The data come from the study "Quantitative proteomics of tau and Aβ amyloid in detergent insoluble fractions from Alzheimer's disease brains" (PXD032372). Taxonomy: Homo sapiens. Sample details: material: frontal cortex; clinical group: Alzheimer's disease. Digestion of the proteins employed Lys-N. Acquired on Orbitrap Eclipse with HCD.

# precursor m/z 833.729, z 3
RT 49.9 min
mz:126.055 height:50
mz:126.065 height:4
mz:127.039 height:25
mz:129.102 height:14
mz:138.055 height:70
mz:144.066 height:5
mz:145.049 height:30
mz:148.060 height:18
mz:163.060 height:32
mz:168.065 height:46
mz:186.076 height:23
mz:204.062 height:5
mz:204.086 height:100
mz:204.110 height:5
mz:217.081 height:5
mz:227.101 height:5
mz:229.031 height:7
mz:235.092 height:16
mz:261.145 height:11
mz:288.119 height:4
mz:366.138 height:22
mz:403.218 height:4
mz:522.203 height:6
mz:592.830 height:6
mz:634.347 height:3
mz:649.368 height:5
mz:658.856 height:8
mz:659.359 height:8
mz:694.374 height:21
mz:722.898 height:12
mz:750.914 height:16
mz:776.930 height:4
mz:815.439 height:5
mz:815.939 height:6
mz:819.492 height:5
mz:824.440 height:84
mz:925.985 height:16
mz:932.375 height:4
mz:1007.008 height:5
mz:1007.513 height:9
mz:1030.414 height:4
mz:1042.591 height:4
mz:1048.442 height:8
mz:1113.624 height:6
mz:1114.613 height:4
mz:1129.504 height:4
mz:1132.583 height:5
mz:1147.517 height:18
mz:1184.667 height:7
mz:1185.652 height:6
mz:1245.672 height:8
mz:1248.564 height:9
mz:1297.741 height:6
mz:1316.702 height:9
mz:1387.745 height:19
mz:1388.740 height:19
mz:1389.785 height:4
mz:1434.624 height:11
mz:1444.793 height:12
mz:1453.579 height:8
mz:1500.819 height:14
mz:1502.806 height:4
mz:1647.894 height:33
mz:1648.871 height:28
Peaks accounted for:
HexNAc: 204.086
Y1 2+: 824.440
HexNAc fragment: 138.055
HexNAc-2H2O: 168.065
Y1: 1647.894
HexNAc-H2O: 186.076
HexHexNAc: 366.138
y1: 148.060
Y2 2+: 925.985
Y0 2+: 722.898
Y0: 1444.793
y2: 261.145
Y3 2+ M+1: 1007.513
y12: 1316.702
y12 2+ M+1: 659.359
y12 2+: 658.856
b11: 1184.667
b10: 1113.624
b12: 1297.741
b11 2+: 592.830
y11-NH3: 1185.652
Y3 2+: 1007.008
b12 2+: 649.368
HexNAc fragment: 144.066
b9: 1042.591
y4: 403.218
What it could be:
- KN[Glycan:HexNAc2Hex4]STKQEILAALE (prob. 90%)
Molecular formula: C102H175N19O52
Calculated monoisotopic mass: 2498.1634 Da
Explained intensity: 55%
From protein: Prosaposin (PSAP, P07602)
Species: Homo sapiens
Order taken from the database: N2-L9